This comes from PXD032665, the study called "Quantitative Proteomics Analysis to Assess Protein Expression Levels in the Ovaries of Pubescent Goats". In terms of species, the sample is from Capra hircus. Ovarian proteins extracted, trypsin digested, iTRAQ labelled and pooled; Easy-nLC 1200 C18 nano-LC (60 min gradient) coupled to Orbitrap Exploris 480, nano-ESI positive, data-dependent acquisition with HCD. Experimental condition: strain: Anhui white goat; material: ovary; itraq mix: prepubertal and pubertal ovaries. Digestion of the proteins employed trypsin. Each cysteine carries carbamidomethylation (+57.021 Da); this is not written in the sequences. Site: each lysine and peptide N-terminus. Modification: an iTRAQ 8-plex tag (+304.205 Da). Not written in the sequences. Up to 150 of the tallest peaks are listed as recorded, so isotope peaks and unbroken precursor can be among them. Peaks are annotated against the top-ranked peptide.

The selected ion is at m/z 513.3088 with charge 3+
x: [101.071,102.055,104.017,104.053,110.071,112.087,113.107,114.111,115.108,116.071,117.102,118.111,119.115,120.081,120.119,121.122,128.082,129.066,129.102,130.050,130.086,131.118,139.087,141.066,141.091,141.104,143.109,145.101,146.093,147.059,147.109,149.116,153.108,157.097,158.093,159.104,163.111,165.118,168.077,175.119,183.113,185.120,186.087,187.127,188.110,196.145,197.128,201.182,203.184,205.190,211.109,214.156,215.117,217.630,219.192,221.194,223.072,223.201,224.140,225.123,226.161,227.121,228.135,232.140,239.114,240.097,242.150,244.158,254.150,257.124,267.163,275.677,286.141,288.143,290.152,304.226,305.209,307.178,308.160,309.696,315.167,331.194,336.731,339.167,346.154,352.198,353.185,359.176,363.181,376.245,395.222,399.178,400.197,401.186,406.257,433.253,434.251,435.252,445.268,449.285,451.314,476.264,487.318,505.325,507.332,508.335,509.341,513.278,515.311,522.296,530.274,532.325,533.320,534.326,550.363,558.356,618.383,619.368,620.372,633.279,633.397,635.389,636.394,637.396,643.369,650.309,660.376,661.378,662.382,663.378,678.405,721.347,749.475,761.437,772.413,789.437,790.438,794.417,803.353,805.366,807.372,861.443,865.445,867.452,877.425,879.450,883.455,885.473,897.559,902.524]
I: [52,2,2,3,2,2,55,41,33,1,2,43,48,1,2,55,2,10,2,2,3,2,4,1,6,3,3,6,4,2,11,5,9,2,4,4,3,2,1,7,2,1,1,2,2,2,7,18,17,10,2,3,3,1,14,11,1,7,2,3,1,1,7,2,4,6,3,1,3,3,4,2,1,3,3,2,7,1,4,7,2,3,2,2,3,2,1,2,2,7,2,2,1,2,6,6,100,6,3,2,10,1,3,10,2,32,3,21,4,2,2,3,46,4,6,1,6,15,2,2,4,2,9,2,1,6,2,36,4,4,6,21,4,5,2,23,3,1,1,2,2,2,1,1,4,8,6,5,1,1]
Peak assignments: 451.31 [y1 +K], 226.16 [y1^2+], 508.34 [y2 +G], 636.39 [y3 +Q], 749.48 [y4 +L], 434.25 [b1 +E], 533.32 [b2 +V], 661.38 [b3 +Q], 789.44 [b4 +Q], 902.52 [b5 +L], 618.38 [y3-H2O], 619.37 [y3-NH3], 515.31 [b2-H2O], 643.37 [b3-H2O], 772.41 [b4-NH3], 406.26 [a1], 505.33 [a2], 761.44 [a4], 158.09 [internal QG-CO], 186.09 [internal QG], 214.16 [internal QL-CO], 228.14 [internal VQ], 242.15 [internal QL], 257.12 [internal QQ], 101.07 [Q immonium], 102.06 [E immonium], 305.21 [cleaved tag], 113.11 [tag reporter], 114.11 [tag reporter], 115.11 [tag reporter], 117.10 [tag reporter], 118.11 [tag reporter], 119.12 [tag reporter], 120.12 [tag reporter], 121.12 [tag reporter], 435.25 [b1 isotope], 509.34 [y2 isotope], 534.33 [b2 isotope], 620.37 [y3-NH3 isotope], 637.40 [y3 isotope], 662.38 [b3 isotope], 790.44 [b4 isotope]
Likeliest peptide: EVQQLQGK [near certain]
Modified residues: only the fixed ones
Molecular formula: C53[13C]14H116N18[15N]2O20
Monoisotopic mass: 1536.9085 Da
Mass error: -2.6 ppm
Intensity explained: 62%
Backbone bonds with an ion: 7 of 7
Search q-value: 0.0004
Protein's organism: Capra hircus
Measured neutral mass: 1536.905 Da